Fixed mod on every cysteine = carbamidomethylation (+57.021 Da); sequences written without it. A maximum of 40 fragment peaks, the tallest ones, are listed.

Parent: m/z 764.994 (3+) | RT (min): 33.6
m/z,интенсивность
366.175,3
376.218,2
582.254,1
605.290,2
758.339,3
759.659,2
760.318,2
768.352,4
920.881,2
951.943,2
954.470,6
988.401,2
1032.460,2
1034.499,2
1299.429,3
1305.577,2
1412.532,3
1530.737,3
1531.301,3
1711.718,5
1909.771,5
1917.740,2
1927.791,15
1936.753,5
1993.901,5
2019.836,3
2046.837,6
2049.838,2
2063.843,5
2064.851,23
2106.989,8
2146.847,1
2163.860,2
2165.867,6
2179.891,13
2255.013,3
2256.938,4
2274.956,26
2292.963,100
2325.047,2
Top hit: unassigned

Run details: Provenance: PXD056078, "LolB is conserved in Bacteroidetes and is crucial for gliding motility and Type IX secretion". The sample was obtained from Flavobacterium johnsoniae. Protease used: trypsin. The peptides were measured on timsTOF Pro.